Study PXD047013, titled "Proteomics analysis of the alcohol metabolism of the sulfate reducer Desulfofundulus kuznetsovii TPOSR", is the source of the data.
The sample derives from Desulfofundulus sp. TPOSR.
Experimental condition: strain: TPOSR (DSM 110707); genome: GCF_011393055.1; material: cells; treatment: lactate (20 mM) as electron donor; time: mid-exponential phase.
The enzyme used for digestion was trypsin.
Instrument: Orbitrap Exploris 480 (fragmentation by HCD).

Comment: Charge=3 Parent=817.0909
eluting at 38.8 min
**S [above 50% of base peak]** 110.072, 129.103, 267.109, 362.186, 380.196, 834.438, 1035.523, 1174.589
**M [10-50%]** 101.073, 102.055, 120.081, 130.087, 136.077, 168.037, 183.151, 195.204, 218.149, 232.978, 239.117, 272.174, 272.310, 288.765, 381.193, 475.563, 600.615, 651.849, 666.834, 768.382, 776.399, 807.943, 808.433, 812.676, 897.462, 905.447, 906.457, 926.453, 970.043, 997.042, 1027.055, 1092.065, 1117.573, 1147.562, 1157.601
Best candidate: HEIPAVEELEKGPWPSFVADAK [90%]
Chemical formula: C113H169N27O34
Precursor error: +7.5 ppm
Cleavages seen: 9 of 21
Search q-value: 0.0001
Protein: Dissimilatory sulfite reductase alpha subunit (SAMN02745219_00872, A0A1M6D9M2)
Neutral mass: 2448.251 Da
Peak annotations:
mz,ion
218.149,y2
834.438,y8
1117.573,y10
1174.589,y11
651.849,y12++
1035.523,y19++
1092.065,y20++
267.109,b2
380.196,b3
776.399,b7
905.447,b8
1147.562,b10
666.834,b12++
129.103,y1-H2O
130.087,y1-NH3
362.186,b3-H2O
239.117,a2
381.193,int(PWP)
102.055,imm E
110.072,imm H
120.081,imm F
906.457,b8 iso1